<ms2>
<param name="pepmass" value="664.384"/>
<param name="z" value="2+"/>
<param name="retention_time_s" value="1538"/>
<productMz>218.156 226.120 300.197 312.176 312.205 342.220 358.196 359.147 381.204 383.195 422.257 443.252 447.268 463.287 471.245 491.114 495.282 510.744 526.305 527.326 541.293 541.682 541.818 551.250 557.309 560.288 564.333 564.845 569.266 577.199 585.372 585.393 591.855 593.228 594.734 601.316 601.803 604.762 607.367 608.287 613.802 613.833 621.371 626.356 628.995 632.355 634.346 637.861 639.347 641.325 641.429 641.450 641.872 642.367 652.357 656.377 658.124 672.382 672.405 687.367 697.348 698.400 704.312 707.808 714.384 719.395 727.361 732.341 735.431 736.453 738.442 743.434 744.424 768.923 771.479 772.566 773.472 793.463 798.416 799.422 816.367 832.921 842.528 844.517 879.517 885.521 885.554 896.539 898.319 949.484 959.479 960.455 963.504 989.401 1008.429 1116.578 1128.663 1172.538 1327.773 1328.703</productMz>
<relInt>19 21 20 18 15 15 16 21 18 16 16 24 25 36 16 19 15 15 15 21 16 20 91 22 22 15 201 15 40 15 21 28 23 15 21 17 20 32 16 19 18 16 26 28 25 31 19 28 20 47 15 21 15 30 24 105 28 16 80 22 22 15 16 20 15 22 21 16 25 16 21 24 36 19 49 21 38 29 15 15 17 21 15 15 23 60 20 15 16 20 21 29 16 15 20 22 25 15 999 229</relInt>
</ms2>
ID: SIGK(cam)NVSPIEVK
Conf.: 35%
Could also be: something unlisted [65%]
Identified fragments:
y5: 585.372
y6: 672.382
y7: 771.479
y8: 885.521
y8++: 443.252
y10++: 564.333
b5: 557.309
b6: 656.377
y3-NH3: 358.196
b6-NH3: 639.347
precursor: 1327.773

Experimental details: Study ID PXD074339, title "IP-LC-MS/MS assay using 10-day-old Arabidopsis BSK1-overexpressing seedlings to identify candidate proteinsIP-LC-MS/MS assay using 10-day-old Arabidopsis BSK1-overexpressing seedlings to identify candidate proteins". Sample source (organism): Arabidopsis thaliana. Proteolytic enzyme: trypsin. The peptide ions were fragmented by CID; the mass spectrometer was timsTOF Pro.